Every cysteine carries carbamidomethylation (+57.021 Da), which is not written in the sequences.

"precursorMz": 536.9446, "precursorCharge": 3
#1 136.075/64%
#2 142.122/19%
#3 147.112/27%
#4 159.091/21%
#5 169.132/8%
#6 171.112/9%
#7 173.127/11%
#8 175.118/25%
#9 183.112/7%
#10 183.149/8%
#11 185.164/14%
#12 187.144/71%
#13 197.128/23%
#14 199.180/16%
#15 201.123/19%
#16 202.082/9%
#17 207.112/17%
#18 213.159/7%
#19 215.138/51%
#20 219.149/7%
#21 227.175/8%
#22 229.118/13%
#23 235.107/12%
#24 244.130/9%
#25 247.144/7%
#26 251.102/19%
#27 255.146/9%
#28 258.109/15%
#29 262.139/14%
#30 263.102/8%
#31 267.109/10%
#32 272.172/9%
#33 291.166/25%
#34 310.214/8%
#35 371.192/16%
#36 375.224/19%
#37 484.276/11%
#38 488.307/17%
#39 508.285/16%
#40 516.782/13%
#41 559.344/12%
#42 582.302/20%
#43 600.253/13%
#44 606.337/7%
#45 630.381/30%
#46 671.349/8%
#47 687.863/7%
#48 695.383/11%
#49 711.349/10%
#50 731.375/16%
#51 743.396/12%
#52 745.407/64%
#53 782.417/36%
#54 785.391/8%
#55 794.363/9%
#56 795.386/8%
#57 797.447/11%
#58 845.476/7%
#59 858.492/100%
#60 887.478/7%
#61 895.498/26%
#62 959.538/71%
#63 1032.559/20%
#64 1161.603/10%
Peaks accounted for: y1 = 175.118 | y2 = 272.172 | y4 = 582.302 | y5 = 695.383 | y6 = 782.417 | y7 = 895.498 | y8 = 1032.559 | y8^2+ = 516.782 | y9 = 1161.603 | y11^2+ = 687.863 | y12^2+ = 731.375 | b2 = 235.107 | y2-NH3 = 255.146 | a2 = 207.112 | immonium Y = 136.075
Potential peptides:
1) FSNVEHLSIYFPR (confidence 99%)
Modified residues: none
Intensity explained: 24%
Backbone bonds with an ion: 10 of 12
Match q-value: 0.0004
Order taken from the database: N3-V4, Y10-F11

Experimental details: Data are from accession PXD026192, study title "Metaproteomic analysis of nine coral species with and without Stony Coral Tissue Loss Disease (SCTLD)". The sample: organism: Dichocoenia stokesii; material: coral nubbin (tissue with skeleton). Protease used: trypsin. Acquisition instrument: Orbitrap Fusion Lumos.